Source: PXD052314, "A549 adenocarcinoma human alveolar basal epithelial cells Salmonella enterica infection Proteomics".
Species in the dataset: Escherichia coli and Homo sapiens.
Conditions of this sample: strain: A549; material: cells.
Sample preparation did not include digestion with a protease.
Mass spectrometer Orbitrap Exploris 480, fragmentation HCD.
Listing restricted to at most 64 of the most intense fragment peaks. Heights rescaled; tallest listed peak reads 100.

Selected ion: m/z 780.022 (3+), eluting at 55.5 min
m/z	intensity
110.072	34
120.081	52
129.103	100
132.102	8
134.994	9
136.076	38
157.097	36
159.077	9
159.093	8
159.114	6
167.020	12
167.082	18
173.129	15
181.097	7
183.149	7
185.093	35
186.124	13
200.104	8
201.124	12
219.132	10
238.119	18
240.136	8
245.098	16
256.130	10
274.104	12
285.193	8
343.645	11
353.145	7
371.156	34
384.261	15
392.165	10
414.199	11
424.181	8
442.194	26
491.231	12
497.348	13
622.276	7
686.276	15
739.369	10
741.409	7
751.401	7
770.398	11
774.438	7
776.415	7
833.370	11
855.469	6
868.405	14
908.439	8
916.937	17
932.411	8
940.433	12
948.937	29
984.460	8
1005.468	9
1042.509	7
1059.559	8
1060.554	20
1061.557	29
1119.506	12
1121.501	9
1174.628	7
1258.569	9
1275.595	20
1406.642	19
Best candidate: PSADAPM[Oxidation]FVMGVNHEKYDNSL 0.99
Theoretical neutral mass: 2337.0406 Da
Bond coverage: 13 of 20
From protein: Glyceraldehyde-3-phosphate dehydrogenase (GAPDH, P04406)
Taxon: Homo sapiens
Order taken from the database: P1-S2, P6-M7, F8-V9, G11-V12, K16-N19
Peaks accounted for: 132.102: y1, 219.132: y2, 739.369: y6, 868.405: y7, 1005.468: y8, 1119.506: y9, 1275.595: y11, 1406.642: y12, 948.937: y16^2+, 984.460: y17^2+, 185.093: b2, 256.130: b3, 371.156: b4, 442.194: b5, 686.276: b7, 932.411: b9, 201.124: y2-H2O, 1258.569: y11-NH3, 916.937: y16-CH4SO^2+, 940.433: y16-NH3^2+, 167.082: b2-H2O, 238.119: b3-H2O, 353.145: b4-H2O, 424.181: b5-H2O, 157.097: a2, 414.199: a5, 159.077: internal SA, 245.098: internal PM[Oxidation], 274.104: internal SAD, 392.165: internal PM[Oxidation]F, 491.231: internal PM[Oxidation]FV, 622.276: internal PM[Oxidation]FVM, 110.072: Imm-H, 120.081: Imm-F, 136.076: Imm-Y
Probable second peptide in the scan: VGKVIPELNGKLTGM [z=2] - 285.193: b3, 384.261: b4, 497.348: b5, 1059.559: y10